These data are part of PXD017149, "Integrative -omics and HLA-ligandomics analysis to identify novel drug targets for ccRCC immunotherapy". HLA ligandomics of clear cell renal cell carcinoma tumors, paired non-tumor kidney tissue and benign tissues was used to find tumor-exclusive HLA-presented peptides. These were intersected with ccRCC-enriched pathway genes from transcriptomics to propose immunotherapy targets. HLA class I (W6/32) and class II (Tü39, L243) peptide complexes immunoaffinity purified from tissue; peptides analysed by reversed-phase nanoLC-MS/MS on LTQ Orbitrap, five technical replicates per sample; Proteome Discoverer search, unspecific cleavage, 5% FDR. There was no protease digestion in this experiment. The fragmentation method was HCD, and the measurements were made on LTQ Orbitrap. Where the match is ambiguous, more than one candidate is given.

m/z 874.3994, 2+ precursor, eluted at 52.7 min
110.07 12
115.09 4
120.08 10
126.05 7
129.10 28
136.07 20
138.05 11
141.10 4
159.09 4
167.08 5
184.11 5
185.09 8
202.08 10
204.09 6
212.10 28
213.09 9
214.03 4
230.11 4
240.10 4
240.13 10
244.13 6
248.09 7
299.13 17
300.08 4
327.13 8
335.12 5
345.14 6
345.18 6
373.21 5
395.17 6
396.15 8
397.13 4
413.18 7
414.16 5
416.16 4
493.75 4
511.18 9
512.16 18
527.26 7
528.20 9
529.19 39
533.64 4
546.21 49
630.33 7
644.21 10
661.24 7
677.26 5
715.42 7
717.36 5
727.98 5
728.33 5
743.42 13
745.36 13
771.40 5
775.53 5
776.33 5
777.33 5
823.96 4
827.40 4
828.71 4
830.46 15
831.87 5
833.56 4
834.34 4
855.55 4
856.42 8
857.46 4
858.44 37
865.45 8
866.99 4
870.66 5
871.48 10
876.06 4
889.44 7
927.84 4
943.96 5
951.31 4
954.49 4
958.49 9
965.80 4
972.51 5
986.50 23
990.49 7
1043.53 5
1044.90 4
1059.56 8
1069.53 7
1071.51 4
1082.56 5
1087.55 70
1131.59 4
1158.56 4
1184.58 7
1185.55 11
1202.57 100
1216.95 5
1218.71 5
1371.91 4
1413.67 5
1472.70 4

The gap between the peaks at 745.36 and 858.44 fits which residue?
Between the peaks lies a gap of 113.08, matching leucine or isoleucine (L/I), for which the residue mass is 113.08.

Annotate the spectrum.
y(2) +ND: 248.09
y(3) +S: 335.12
y(5) +PN: 546.21
y(6) +D: 661.24
b(2) +DP: 213.09
b(5) +TGR: 527.26
b(7) +FA: 745.36
b(8) +I: 858.44
b(9) +Q: 986.50
b(9)++: 493.75
b(10) +T: 1087.55
b(11) +D: 1202.57
b(13) +PN: 1413.67
y(5)-H2O: 528.20
y(5)-NH3: 529.19
y(6)-NH3: 644.21
b(7)-NH3: 728.33
b(10)-H2O: 1069.53
b(11)-NH3: 1185.55
a(2): 185.09
a(7): 717.36
a(10): 1059.56
internal-PN-CO: 184.11
internal-NS: 202.08
internal-PN: 212.10
internal-QT: 230.11
internal-PNS: 299.13
internal-DPN: 327.13
internal-QTD: 345.14
internal-PNSN: 413.18
internal-DPNS: 414.16
internal-PTGRFA: 630.33
Imm-F: 120.08

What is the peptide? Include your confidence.
- DPTGRFAIQTDPNSND: 0.99
Probably mixed in: YDHNFVKAINAIQKS (2+, m/z 874.46): b(3) 416.16, b(5) 677.26, b(6) 776.33, y(11) 1218.71